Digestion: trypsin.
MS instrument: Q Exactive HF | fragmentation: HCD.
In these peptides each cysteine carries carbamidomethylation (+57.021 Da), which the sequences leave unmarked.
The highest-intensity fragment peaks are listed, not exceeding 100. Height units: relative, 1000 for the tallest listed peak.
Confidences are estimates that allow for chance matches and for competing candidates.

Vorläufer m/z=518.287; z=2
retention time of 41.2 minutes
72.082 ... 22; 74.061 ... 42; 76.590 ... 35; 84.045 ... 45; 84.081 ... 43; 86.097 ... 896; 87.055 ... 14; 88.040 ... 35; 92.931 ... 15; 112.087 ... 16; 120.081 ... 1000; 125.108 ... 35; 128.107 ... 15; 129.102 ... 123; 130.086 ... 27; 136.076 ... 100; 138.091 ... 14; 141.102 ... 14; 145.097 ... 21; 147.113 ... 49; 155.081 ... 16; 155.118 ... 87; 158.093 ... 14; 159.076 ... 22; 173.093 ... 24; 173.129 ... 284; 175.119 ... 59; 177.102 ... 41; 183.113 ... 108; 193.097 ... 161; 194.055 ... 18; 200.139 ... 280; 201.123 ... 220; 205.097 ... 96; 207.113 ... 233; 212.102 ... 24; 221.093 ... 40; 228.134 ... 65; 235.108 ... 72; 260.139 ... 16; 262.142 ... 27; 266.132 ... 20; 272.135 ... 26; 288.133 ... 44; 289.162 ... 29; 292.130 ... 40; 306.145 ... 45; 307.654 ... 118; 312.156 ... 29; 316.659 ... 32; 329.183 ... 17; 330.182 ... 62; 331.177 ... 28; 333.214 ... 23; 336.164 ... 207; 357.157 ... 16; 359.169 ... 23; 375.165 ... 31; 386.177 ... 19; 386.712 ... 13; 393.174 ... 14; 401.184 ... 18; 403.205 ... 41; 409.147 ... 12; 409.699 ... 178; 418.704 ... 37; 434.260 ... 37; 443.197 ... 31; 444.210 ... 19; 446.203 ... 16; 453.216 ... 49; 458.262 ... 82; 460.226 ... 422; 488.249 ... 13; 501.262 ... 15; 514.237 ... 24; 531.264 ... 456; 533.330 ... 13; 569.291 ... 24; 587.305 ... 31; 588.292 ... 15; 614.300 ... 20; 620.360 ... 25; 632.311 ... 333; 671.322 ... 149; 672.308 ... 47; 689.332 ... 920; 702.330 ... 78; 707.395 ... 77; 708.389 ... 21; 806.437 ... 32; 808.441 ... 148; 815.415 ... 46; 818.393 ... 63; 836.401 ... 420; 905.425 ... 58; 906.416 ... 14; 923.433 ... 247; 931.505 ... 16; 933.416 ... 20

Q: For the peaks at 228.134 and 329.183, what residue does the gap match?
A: The gap is 101.049, which matches threonine (T), residue mass 101.048.

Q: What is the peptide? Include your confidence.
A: NLTSSVTSVK 99%

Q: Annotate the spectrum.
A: 72.082 [immonium V], 74.061 [immonium T], 84.081 [immonium K-NH3], 86.097 [immonium L/I], 87.055 [a1], 129.102 [y1-H2O], 130.086 [y1-NH3], 147.113 [y1], 200.139 [a2], 228.134 [b2], 312.156 [b3-NH3], 329.183 [b3], 333.214 [y3], 434.260 [y4], 533.330 [y5], 620.360 [y6], 707.395 [y7], 808.441 [y8]
Likely co-fragmented peptide: LSFGTAGNNR/2 at m/z 518.76, with 175.119 [y1], 201.123 [b2], 289.162 [y2], 403.205 [y3], 460.226 [y4], 531.264 [y5], 632.311 [y6], 689.332 [y7], 836.401 [y8], 923.433 [y9]